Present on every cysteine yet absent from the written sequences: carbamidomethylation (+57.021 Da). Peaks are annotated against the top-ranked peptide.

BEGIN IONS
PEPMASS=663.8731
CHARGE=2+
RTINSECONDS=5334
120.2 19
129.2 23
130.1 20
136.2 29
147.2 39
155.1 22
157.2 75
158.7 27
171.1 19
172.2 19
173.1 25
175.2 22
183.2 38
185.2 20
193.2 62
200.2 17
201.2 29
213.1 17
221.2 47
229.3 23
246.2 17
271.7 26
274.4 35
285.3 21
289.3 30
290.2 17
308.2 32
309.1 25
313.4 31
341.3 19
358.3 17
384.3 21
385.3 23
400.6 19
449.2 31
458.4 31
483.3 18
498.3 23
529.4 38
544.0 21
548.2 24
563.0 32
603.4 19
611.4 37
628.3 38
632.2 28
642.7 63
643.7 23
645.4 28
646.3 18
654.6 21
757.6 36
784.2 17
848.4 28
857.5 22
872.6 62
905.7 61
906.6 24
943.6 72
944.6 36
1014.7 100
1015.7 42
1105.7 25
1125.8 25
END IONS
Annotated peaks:
mz,ion
175.2,y1
274.4,y2
458.4,y4
529.4,y5
642.7,y6
757.6,y7
872.6,y8
943.6,y9
1014.7,y10
185.2,b2
313.4,b3
384.3,b4
285.3,a3
157.2,a2 or y1-H2O
643.7,y6 iso1
944.6,y9 iso1
1015.7,y10 iso1
Peptide call: ALQAADDLAALVR (0.99)
Mods: none | Chemical formula: C57H99N17O19 | Share of listed intensity explained: 37% | Backbone bonds with an ion: 10 of 12 | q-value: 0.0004 | Organism: Deinococcus radiodurans | Order taken from the database: A1-L2, A10-L11

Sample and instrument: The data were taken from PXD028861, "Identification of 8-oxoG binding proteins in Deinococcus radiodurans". Sample species: Deinococcus radiodurans R1 = ATCC 13939 = DSM 20539. Recorded for this sample: strain: R1 (ATCC 13939); material: whole-cell lysate; genotype: wild type; treatment: 8-oxoG-modified RNA bait; medium: TGY; time: harvested at OD600 0.8; extract: RNA affinity pull-down eluate. The peptides result from digestion with trypsin. The method of fragmentation was HCD. Fragment tolerance: 0.5 m/z.